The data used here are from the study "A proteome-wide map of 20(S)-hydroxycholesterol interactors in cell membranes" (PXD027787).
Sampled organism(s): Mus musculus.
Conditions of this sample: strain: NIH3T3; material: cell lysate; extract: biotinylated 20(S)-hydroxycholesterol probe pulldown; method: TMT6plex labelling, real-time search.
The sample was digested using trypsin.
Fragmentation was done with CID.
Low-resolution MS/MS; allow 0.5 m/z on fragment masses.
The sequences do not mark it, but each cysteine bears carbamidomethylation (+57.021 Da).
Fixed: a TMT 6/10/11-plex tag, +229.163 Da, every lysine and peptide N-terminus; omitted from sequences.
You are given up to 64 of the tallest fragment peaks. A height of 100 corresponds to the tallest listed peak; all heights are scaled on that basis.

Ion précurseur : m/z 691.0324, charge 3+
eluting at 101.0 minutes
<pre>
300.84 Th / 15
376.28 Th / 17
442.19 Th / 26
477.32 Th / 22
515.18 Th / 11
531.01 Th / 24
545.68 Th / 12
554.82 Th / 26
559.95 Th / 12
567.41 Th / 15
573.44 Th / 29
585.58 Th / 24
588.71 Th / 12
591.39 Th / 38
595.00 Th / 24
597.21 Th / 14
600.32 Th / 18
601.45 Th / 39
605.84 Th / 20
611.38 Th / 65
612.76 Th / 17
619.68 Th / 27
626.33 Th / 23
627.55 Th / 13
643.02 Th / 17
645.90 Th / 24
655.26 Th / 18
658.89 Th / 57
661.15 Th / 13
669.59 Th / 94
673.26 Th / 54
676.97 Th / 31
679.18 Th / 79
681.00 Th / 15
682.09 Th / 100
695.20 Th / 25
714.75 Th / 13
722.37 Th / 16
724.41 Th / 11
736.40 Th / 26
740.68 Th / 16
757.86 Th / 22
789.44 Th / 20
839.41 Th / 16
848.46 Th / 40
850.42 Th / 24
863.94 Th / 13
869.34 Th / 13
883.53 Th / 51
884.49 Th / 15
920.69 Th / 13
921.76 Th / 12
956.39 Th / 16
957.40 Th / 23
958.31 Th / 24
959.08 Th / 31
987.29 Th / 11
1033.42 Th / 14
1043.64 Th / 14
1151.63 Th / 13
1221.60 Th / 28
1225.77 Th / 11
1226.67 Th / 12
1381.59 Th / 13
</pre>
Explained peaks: 376.28 -> y1 +K | 477.32 -> y2 +T | 591.39 -> y3 +N | 850.42 -> y5 +CV | 595.00 -> y8(2+) +PQL | 626.33 -> b4 | 883.53 -> b6 +PC | 554.82 -> b8(2+) +PQ | 1221.60 -> b9 +L | 611.38 -> b9(2+) | 1381.59 -> b10 +C | 848.46 -> b13(2+) +VNT | 573.44 -> y3-18 | 839.41 -> b13-18(2+) | 884.49 -> b6 13C
Proposed peptides:
1) QGPNPCPQLCVNTK: 0.99
PTMs: only the fixed ones | Theoretical neutral mass: 2070.0756 Da | Intensity explained: 27% | Residues the ladder does not order: Q1-N4, P5-C6, P7-Q8